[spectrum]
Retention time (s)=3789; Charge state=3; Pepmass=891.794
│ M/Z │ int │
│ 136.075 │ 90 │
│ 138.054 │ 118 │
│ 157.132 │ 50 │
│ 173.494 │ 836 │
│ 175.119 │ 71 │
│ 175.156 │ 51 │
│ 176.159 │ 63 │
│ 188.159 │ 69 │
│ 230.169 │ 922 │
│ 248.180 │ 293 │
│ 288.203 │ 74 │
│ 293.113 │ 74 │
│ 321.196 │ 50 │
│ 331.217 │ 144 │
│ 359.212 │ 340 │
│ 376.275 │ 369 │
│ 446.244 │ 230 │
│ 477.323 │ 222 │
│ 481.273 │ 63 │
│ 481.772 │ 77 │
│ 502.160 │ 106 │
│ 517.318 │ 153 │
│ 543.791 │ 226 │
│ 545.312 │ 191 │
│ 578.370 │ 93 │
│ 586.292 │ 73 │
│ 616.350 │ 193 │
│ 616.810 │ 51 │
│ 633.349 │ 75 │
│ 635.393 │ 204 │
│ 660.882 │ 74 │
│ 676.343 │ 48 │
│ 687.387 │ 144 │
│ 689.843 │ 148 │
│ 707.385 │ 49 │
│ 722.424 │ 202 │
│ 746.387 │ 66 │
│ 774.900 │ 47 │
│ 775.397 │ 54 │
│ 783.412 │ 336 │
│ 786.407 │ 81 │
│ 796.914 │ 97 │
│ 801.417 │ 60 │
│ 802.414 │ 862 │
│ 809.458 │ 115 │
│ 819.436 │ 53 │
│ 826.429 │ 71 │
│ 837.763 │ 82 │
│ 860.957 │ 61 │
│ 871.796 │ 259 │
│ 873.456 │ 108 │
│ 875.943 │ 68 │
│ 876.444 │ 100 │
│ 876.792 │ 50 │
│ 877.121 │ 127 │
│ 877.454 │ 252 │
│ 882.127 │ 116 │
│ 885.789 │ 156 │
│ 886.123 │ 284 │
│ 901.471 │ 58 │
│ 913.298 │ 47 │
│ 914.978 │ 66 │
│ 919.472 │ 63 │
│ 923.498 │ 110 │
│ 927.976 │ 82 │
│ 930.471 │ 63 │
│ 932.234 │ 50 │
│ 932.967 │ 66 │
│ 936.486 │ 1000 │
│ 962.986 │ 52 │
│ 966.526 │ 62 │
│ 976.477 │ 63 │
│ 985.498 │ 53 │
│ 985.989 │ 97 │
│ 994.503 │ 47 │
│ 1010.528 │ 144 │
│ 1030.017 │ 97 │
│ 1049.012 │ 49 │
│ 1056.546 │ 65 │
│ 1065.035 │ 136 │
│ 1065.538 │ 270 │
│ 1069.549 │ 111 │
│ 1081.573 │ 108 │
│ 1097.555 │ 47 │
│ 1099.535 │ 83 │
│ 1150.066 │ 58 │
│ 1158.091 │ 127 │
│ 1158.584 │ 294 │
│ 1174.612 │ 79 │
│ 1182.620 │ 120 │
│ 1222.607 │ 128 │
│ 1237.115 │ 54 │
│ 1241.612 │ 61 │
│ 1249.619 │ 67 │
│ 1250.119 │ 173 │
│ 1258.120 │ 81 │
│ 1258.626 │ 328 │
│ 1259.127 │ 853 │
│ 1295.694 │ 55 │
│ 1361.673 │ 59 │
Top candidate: [+229.1629]-ESVAADAGRYEITASNSSGTTK[+229.1629]
Certainty: 99%
Calculated monoisotopic mass: 2672.3659 Da
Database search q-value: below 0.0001
Observed mass: 2672.360 Da
Order not fixed by the main ion series: Y10-E11
Ion assignments:
m/z 136.08: Imm-Y
m/z 230.17: intact tag
m/z 293.11: internal YE
m/z 331.22: a1
m/z 359.21: b1
m/z 376.28: y1
m/z 446.24: b2
m/z 477.32: y2
m/z 517.32: a3
m/z 543.79: b9^2
m/z 545.31: b3
m/z 578.37: y3
m/z 616.35: b4
m/z 616.81: b10-NH3^2
m/z 635.39: y4
m/z 687.39: b5
m/z 689.84: b11^2
m/z 722.42: y5
m/z 746.39: b12^2
m/z 796.91: b13^2
m/z 802.41: b6
m/z 809.46: y6
m/z 873.46: b7
m/z 875.94: b15^2
m/z 876.44: b15^2 13C
m/z 885.79: parent-H2O^3
m/z 886.12: parent-NH3^3
m/z 923.50: y7
m/z 927.98: y16-NH3^2
m/z 930.47: b8
m/z 932.97: b16^2
m/z 936.49: y16^2
m/z 976.48: b17^2
m/z 1010.53: y8
m/z 1065.04: y19^2
m/z 1065.54: y19^2 13C
m/z 1069.55: b9-NH3
m/z 1081.57: y9
m/z 1158.09: y21^2
m/z 1158.58: y21^2 13C
m/z 1182.62: y10
m/z 1295.69: y11

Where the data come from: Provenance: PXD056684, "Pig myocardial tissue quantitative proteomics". The sample analysed here came from Sus scrofa domesticus. Experimental condition: strain: Large White; material: myocardial tissue. Proteolytic enzyme: trypsin. Spectra from Orbitrap Fusion, fragmentation method HCD.